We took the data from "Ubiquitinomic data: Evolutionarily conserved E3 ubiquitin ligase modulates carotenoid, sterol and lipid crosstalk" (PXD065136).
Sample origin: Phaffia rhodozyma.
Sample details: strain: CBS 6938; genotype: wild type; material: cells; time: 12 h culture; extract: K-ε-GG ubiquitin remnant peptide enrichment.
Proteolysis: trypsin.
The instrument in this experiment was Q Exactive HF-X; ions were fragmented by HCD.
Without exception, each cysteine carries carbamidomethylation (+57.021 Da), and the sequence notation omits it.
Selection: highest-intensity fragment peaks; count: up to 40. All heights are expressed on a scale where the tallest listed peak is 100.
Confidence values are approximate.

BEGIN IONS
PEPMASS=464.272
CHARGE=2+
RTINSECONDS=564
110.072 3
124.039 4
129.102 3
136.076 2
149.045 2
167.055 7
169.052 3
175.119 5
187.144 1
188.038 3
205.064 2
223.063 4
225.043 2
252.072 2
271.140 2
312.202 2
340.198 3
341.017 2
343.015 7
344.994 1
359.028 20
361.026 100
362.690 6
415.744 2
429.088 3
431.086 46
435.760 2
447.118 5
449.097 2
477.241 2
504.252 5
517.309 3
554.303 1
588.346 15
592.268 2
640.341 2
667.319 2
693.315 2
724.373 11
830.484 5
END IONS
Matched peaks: y1+ +R at 175.119, y5+ at 517.309, y6+ +A at 588.346, y7+ +K(+114.04) at 830.484, y7++ at 415.744, b2+ +PK(+114.04) at 340.198, b6+ at 640.341, a2+ at 312.202
Best hit: PK(+114.04)AASALR
Confidence: high
PTMs: a diglycine remnant of ubiquitin on K2; Chemical formula: C39H70N14O12; Monoisotopic mass: 926.5298 Da; Explained intensity: 12%; Bonds covered: 5 of 7; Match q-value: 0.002; Protein: Heat shock protein (A0A0F7SR66); Location: 665-672; Precursor neutral mass: 926.529 Da